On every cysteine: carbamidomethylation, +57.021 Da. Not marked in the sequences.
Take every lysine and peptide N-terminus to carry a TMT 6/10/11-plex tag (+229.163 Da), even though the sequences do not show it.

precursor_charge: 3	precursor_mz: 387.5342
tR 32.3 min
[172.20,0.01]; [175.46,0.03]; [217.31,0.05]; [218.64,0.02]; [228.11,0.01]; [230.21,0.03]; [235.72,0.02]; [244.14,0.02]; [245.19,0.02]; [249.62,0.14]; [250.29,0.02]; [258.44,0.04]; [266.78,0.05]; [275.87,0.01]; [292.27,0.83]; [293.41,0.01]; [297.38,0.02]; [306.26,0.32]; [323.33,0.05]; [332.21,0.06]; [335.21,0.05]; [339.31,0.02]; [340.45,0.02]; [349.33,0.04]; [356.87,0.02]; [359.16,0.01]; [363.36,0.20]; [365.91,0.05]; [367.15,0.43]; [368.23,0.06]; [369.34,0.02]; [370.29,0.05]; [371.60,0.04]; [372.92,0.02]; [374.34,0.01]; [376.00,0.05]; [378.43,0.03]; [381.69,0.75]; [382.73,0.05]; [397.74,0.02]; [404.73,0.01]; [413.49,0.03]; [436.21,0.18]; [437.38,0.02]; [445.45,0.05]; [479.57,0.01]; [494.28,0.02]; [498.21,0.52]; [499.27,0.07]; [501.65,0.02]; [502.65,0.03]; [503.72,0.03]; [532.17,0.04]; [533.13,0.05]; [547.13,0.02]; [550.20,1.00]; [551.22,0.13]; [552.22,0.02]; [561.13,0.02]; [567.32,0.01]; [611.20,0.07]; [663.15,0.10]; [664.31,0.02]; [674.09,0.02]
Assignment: HMINTCR, high
Intensity explained: 67%
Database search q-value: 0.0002
Species: Paratrimastix pyriformis
Observed mass: 1159.581 Da
Matched peaks: 550.20 (y4) | 381.69 (parent-18^3) | 498.21 (b2) | 367.15 (b1) | 306.26 (b3^2) | 363.36 (b4^2) | 436.21 (y3) | 249.62 (b2^2) | 551.22 (y4 iso1) | 663.15 (y5) | 611.20 (b3) | 499.27 (b2 iso1) | 368.23 (b1 iso1) | 332.21 (y5^2) | 335.21 (y2) | 397.74 (y6^2) | 664.31 (y5 iso1) | 437.38 (y3 iso1)

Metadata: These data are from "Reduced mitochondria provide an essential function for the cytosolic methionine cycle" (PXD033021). The biological material was derived from Paratrimastix pyriformis. Sample conditions: material: cells; tmt channels: differential centrifugation subcellular fractions (LOPIT). Peptides were generated by digestion with trypsin. For these measurements the instrument was Orbitrap Fusion and fragmentation was done by CID. Fragment tolerance: 0.5 m/z.